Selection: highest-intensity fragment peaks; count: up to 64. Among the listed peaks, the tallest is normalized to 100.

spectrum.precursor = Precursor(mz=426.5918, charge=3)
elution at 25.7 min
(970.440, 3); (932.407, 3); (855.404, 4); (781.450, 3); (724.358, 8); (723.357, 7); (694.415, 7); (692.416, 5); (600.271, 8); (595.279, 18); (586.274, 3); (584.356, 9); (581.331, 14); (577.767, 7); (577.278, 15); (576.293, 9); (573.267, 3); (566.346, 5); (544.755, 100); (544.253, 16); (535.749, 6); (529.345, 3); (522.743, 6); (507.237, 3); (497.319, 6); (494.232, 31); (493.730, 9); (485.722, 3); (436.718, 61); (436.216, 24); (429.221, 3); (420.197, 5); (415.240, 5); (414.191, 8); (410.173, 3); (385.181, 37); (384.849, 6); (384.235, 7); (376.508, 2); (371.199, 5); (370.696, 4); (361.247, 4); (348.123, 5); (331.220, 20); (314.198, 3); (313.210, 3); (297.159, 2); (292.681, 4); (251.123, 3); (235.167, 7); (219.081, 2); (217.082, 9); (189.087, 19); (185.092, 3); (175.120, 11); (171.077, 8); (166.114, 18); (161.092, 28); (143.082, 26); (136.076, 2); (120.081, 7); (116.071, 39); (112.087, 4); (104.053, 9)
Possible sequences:
1) IRNISLGYTLK [high, 90%]
Mods: none; Molecular formula: C58H100N16O16; Precursor error: +2.5 ppm; Matched intensity: 9%; Cleavages seen: 5 of 10; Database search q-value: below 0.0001; From protein: TonB-dependent receptor plug (Celly_2491, F0RI27); Position in protein: 956-966; Residues the ladder does not order: I1-N3, G7-Y8, T9-K11
Peak identities:
(970.440, 3) (?); (932.407, 3) (?); (855.404, 4) (?); (781.450, 3) (y7); (724.358, 8) (?); (723.357, 7) (?); (694.415, 7) (y6); (692.416, 5) (?); (600.271, 8) (?); (595.279, 18) (?); (586.274, 3) (?); (584.356, 9) (b5); (581.331, 14) (y5); (577.767, 7) (?); (577.278, 15) (?); (576.293, 9) (?); (573.267, 3) (?); (566.346, 5) (b5-H2O); (544.755, 100) (?); (544.253, 16) (?); (535.749, 6) (?); (529.345, 3) (?); (522.743, 6) (?); (507.237, 3) (?); (497.319, 6) (b4); (494.232, 31) (?); (493.730, 9) (?); (485.722, 3) (?); (436.718, 61) (?); (436.216, 24) (?); (429.221, 3) (?); (420.197, 5) (?); (415.240, 5) (?); (414.191, 8) (?); (410.173, 3) (?); (385.181, 37) (?); (384.849, 6) (?); (384.235, 7) (b3); (376.508, 2) (?); (371.199, 5) (?); (370.696, 4) (?); (361.247, 4) (y3); (348.123, 5) (?); (331.220, 20) (?); (314.198, 3) (?); (313.210, 3) (?); (297.159, 2) (?); (292.681, 4) (b5(2+)); (251.123, 3) (?); (235.167, 7) (?); (219.081, 2) (?); (217.082, 9) (?); (189.087, 19) (?); (185.092, 3) (?); (175.120, 11) (?); (171.077, 8) (?); (166.114, 18) (?); (161.092, 28) (?); (143.082, 26) (?); (136.076, 2) (immonium Y); (120.081, 7) (?); (116.071, 39) (?); (112.087, 4) (immonium R-NH3); (104.053, 9) (?)

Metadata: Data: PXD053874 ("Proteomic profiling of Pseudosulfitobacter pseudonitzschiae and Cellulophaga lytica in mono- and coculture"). Organisms in this study: Cellulophaga lytica and Pseudosulfitobacter pseudonitzschiae. Experimental condition: material: cells from agar colonies; medium: RMAR agar (1.2% agar). Protease used: trypsin. Mass spectrometer Orbitrap Exploris 480, fragmentation HCD.